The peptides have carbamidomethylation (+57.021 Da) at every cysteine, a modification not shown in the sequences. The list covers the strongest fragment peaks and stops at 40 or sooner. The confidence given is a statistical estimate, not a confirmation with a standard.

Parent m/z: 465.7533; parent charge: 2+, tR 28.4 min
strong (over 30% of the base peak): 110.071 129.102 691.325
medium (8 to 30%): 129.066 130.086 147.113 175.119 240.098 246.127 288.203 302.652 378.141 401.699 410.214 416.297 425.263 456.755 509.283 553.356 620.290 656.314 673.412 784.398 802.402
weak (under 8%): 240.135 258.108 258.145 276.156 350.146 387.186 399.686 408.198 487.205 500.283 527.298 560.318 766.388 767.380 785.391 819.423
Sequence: EQLRQEK
Conf.: secure
Formula: C38H67N13O14; Source protein: Plectin (Plec, Q9QXS1); Protein's organism: Mus musculus; Observed mass: 929.492 Da; Order not shown by the fragments: E1-Q2
Interpreted peaks: y1-H2O = 129.102, y1-NH3 = 130.086, y1 = 147.113, b2-H2O = 240.098, b2 = 258.108, y2-H2O = 258.145, y2 = 276.156, y3-NH3 = 387.186, parent-H2O++ = 456.755, b4-H2O = 509.283, b4 = 527.298, y4 = 560.318, y5 = 673.412, b6-H2O = 766.388, b6-NH3 = 767.380, b6 = 784.398

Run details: The analysed material came from Mus musculus. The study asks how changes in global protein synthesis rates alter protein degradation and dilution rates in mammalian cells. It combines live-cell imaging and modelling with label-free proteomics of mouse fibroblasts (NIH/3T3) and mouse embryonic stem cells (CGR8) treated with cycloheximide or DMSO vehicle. Proteins were proteolysed with trypsin. Setup: Orbitrap Exploris 480, HCD.